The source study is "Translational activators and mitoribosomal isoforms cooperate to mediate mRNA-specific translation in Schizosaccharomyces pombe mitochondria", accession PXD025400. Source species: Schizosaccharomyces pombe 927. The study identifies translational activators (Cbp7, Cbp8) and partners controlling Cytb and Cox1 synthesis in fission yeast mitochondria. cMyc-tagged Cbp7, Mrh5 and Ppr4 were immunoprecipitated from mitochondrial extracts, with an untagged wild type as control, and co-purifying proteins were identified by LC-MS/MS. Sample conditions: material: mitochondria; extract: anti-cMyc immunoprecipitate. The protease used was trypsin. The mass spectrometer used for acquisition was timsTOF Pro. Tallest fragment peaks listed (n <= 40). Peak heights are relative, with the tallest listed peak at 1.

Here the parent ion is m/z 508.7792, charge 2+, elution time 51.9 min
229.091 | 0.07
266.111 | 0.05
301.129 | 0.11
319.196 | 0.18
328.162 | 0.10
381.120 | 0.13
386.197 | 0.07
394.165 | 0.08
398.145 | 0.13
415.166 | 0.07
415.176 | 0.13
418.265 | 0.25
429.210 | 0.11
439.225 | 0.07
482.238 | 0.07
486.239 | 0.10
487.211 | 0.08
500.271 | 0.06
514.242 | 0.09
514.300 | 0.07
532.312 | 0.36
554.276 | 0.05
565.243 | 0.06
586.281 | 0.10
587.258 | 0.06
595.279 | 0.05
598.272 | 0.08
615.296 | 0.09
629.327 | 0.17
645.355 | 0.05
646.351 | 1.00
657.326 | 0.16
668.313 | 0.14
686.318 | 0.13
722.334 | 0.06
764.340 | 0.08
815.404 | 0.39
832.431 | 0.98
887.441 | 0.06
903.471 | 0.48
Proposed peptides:
- LAWNNVTAK (high)
PTMs: none; Calculated mass: 1015.5451 Da; Precursor error: -1.2 ppm; Explained intensity: 67%; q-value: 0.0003; Organism: Schizosaccharomyces pombe; Precursor neutral mass: 1015.544 Da
Matched peaks:
  229.091 internal NN
  301.129 internal WN
  319.196 y3
  328.162 internal NNV
  418.265 y4
  429.210 internal NNVT
  500.271 prec-NH3 2+
  514.242 internal WNNV
  514.300 y5-H2O
  532.312 y5
  629.327 y6-NH3
  646.351 y6
  815.404 y7-NH3
  832.431 y7
  903.471 y8